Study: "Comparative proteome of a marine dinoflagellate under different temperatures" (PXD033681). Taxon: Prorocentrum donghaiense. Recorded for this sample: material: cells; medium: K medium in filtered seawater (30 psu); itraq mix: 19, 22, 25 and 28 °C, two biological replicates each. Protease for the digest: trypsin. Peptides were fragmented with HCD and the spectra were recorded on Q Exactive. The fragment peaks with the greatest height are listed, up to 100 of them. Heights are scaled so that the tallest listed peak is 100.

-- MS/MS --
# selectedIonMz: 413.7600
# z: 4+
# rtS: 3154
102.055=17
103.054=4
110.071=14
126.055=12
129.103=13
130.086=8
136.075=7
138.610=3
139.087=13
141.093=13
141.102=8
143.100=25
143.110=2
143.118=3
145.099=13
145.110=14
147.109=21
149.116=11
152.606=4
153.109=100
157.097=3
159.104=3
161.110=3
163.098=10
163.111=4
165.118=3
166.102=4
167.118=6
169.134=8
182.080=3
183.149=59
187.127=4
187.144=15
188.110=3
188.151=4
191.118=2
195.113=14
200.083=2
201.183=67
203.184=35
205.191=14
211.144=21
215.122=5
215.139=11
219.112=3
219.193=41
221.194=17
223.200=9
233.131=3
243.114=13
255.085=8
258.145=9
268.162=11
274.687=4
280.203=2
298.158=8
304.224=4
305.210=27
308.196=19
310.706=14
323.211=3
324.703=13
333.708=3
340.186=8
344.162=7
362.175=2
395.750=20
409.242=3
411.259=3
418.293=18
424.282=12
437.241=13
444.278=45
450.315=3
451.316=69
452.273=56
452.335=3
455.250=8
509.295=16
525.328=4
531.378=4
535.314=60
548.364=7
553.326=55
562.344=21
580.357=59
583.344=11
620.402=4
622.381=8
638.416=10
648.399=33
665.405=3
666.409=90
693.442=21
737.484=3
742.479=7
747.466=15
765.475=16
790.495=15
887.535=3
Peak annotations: 102.055 -> imm E; 305.210 -> intact tag; 308.196 -> int PPL; 340.186 -> int PLE; 395.750 -> y4^2; 411.259 -> int TLVP; 424.282 -> a1; 444.278 -> y5^2; 451.316 -> y1; 452.273 -> b1; 525.328 -> a2; 535.314 -> b2-18; 553.326 -> b2; 562.344 -> y2-18; 580.357 -> y2; 638.416 -> a3; 648.399 -> b3-18; 666.409 -> b3; 693.442 -> y3; 737.484 -> a4; 747.466 -> b4-18; 765.475 -> b4; 790.495 -> y4
Leading candidate: (itraq8)-FTLVPPLEK(itraq8)
Confidence: confident, 99%
Precursor mass error: -3.7 ppm
Explained intensity: 43%
Bonds covered: 8 of 8
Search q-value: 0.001
From protein: DUF1015 domain-containing protein (PCOR1329_LOCUS59037, A0ABN9VM34)
Residues: 347-355
Residues whose order the peaks leave open: none